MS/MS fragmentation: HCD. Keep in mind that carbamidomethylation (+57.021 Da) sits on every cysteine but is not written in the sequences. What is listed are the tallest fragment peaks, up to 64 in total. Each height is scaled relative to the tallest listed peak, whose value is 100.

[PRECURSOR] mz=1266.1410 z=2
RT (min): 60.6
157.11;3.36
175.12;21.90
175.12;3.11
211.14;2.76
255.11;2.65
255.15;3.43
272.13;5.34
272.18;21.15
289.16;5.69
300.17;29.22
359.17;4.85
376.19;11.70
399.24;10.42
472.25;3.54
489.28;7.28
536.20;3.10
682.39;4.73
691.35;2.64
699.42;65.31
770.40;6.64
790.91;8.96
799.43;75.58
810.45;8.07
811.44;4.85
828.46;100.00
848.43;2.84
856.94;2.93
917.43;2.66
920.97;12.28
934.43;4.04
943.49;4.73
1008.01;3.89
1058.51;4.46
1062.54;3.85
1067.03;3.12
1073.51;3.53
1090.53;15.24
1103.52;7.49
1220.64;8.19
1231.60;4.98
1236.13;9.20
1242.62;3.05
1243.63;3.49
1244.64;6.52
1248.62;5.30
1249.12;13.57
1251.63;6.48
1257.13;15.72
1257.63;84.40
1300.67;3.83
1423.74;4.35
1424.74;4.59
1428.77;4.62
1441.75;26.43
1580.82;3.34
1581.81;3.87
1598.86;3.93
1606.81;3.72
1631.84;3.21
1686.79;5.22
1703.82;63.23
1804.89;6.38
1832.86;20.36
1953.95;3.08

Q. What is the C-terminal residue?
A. R = arginine.

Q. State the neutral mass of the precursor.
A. M = (m/z − 1.00728) × 2 = 2530.267 Da.

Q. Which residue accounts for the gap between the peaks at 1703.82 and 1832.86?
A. Difference 129.04, in line with glutamate (E) (residue mass 129.04).

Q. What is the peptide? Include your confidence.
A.
* WLVYEQDRPLKCDEPILSNR (99%)

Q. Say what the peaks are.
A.
| m/z | ion |
|---|---|
| 157.11 | y1-18 |
| 175.12 | y1 |
| 211.14 | internal-PL |
| 272.13 | y2-17 |
| 272.18 | a2 |
| 289.16 | y2 |
| 300.17 | b2 |
| 359.17 | y3-17 |
| 376.19 | y3 |
| 399.24 | b3 |
| 472.25 | y4-17 |
| 489.28 | y4 |
| 536.20 | internal-YEQD |
| 682.39 | y6-17 |
| 691.35 | b5 |
| 699.42 | y6 |
| 790.91 | y13-17^2 |
| 799.43 | y13^2 |
| 810.45 | y7-18 |
| 811.44 | y7-17 |
| 828.46 | y7 |
| 848.43 | y14-17^2 |
| 856.94 | y14^2 |
| 920.97 | y15^2 |
| 934.43 | b7 |
| 943.49 | y8 |
| 1058.51 | y17-17^2 |
| 1062.54 | a8 |
| 1067.03 | y17^2 |
| 1073.51 | b8-17 |
| 1090.53 | b8 |
| 1103.52 | y9 |
| 1231.60 | y10 |
| 1257.13 | precursor-18^2 |
| 1257.63 | precursor-17^2 |
| 1300.67 | b10 |
| 1423.74 | y12-18 |
| 1424.74 | y12-18 M+1 |
| 1428.77 | b11 |
| 1441.75 | y12 |
| 1580.82 | y13-17 |
| 1686.79 | b13-17 |
| 1703.82 | b13 |
| 1832.86 | b14 |

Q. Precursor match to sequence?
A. Using the theoretical m/z of 1266.1392, one obtains an error of +1.4 ppm.

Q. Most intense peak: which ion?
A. The ion y7 gives the peak at m/z 828.46; it corresponds to the last 7 residues (EPILSNR), charge 1+.

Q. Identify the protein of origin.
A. Phosphatidylethanolamine-binding protein 1 (PEBP1, P30086), residues 122 to 141.

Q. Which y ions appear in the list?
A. y1, y2, y3, y4, y6, y7, y8, y9, y10, y12, y13, y14, y15 and y17.